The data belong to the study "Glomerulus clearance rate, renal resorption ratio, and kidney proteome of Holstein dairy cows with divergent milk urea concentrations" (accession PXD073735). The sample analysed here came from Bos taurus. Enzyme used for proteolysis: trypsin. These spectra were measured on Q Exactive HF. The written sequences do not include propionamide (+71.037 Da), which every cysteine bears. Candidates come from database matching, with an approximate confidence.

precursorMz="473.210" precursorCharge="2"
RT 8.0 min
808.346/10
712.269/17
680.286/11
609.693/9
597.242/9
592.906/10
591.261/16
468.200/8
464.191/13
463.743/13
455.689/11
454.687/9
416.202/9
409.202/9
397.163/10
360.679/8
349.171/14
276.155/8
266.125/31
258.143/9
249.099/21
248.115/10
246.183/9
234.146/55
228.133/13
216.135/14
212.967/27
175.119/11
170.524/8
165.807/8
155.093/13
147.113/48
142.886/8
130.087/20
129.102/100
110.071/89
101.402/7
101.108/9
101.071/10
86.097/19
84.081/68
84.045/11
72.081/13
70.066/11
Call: HQMAEDSK 99%
Modified residues: none; Chemical formula: C37H60N12O15S; Calculated mass: 944.4022 Da; Intensity explained: 67%; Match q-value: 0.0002; Protein: Formin binding protein 1 (FNBP1, G5E6K6); Stretches of unproven order: none
Matched peaks:
808.346/10 y7
712.269/17 b6
680.286/11 y6
609.693/9 unassigned
597.242/9 b5
592.906/10 unassigned
591.261/16 unassigned
468.200/8 b4
464.191/13 unassigned
463.743/13 unassigned
455.689/11 unassigned
454.687/9 unassigned
416.202/9 unassigned
409.202/9 unassigned
397.163/10 b3
360.679/8 unassigned
349.171/14 y3
276.155/8 unassigned
266.125/31 b2
258.143/9 unassigned
249.099/21 b2-NH3
248.115/10 b2-H2O
246.183/9 unassigned
234.146/55 y2
228.133/13 unassigned
216.135/14 y2-H2O
212.967/27 unassigned
175.119/11 unassigned
170.524/8 unassigned
165.807/8 unassigned
155.093/13 unassigned
147.113/48 y1
142.886/8 unassigned
130.087/20 y1-NH3
129.102/100 y1-H2O
110.071/89 immonium H
101.402/7 unassigned
101.108/9 immonium K
101.071/10 immonium Q
86.097/19 unassigned
84.081/68 immonium K-NH3
84.045/11 immonium E-H2O
72.081/13 unassigned
70.066/11 unassigned